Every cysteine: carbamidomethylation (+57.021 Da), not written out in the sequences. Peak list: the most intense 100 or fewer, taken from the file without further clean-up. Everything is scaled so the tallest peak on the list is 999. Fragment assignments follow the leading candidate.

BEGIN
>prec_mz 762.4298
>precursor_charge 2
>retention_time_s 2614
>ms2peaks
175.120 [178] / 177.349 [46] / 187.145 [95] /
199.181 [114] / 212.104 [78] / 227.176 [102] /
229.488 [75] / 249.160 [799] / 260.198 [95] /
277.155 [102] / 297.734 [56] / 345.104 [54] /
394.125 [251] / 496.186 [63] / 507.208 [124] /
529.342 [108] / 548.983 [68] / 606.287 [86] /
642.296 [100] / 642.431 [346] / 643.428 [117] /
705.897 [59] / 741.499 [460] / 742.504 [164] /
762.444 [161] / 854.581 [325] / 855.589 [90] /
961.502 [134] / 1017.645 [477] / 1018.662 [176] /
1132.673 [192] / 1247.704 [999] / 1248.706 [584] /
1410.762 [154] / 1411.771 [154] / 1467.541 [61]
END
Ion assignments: 175.120 y1 +R, 529.342 y4 +QLI, 642.431 y5 +L, 741.499 y6 +V, 854.581 y7 +L, 1017.645 y8 +Y, 1132.673 y9 +D, 1247.704 y10 +N(+0.98), 1410.762 y11 +Y, 277.155 b2 +IY, 507.208 b4 +N(+0.98)D, 249.160 a2, 199.181 int(LI-CO), 227.176 int(LI), 394.125 int(YN(+0.98)D), 742.504 y6 M+1, 855.589 y7 M+1, 1248.706 y10 M+1, 1411.771 y11 M+1
Best hit: IYN(+0.98)DYLVLQLIR
Conf.: secure, 99%
Next best: -
Mods: deamidation on N3
Elemental formula: C72H114N16O20
Calculated monoisotopic mass: 1522.8395 Da
Share of listed intensity explained: 79%
Bond coverage: 9 of 11
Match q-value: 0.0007
Measured neutral mass: 1522.845 Da
Order taken from the database: Q9-I11

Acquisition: The sample: organism: Plasmodium falciparum; strain: NF54; extract: streptavidin pull-down of biotinylated proteins; method: nanoLC-MS/MS Orbitrap Exploris 480 DDA positive mode. The proteins had been digested by trypsin. Fragmentation mode: HCD.